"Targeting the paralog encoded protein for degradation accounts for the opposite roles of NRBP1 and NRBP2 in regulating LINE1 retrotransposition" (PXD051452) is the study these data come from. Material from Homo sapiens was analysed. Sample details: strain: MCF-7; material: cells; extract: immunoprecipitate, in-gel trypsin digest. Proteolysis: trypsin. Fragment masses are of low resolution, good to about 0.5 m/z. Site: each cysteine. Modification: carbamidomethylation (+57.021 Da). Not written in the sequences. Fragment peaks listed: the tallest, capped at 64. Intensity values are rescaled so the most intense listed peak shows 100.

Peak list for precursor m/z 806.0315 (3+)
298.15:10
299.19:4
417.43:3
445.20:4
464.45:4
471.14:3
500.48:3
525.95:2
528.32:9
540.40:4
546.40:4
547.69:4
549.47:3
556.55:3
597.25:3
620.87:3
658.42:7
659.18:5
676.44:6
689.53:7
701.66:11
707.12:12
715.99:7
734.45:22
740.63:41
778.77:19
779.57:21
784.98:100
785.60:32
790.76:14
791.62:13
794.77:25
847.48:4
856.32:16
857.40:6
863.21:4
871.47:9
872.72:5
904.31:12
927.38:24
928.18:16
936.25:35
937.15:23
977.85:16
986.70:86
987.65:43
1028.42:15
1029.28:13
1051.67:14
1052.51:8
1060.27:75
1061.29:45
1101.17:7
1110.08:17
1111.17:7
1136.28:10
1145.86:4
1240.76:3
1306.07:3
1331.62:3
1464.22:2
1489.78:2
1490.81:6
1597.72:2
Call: (+26)-GDVFTCSVM(ox)HEALHNHYTQK
Confidence: likely
Explained peaks: b3 298.15, b4 445.20, y7++ 464.45, b5-H2O 528.32, b5 546.40, y9++ 556.55, y10++ 620.87, y5-H2O 658.42, y5 676.44, y11++ 689.53, y17+++ 707.12, y19+++ 778.77, y14++ 856.32, y7 927.38, y7 13C 928.18, y15++ 936.25, y16-H2O++ or y16-NH3++ 977.85, y16++ 986.70, y17++ 1060.27, y10 1240.76, b13 1489.78